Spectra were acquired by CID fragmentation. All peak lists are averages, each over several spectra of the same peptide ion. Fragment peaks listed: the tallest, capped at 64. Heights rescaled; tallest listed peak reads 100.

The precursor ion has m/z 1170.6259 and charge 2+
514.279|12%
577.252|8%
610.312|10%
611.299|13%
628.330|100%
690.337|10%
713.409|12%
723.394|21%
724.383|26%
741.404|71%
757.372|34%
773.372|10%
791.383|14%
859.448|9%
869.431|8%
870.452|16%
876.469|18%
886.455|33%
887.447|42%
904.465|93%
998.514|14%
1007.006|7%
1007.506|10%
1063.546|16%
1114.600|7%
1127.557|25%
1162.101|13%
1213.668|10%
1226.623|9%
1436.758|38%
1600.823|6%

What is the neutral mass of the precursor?
The value is 2339.237 Da, the product of (m/z − 1.00728) and 2.

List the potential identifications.
TILGENLYPLVEQLEPNQAAK, secure, 99%

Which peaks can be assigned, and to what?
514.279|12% b5
577.252|8% unknown
610.312|10% b6-H2O
611.299|13% b6-NH3
628.330|100% unknown
690.337|10% unknown
713.409|12% a7
723.394|21% b7-H2O
724.383|26% b7-NH3
741.404|71% b7
757.372|34% y7
773.372|10% unknown
791.383|14% unknown
859.448|9% unknown
869.431|8% unknown
870.452|16% y8
876.469|18% a8
886.455|33% b8-H2O
887.447|42% b8-NH3
904.465|93% b8
998.514|14% y9
1007.006|7% y18 2+
1007.506|10% y18 2+ M+1
1063.546|16% y19 2+
1114.600|7% b10
1127.557|25% y10
1162.101|13% prec-NH3 2+
1213.668|10% b11
1226.623|9% y11
1436.758|38% y13
1600.823|6% unknown

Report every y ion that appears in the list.
y7, y8, y9, y10, y11, y13, y18 and y19.

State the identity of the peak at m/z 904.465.
Peak at m/z 904.465, assigned b8: the first 8 residues (TILGENLY), charge 1+.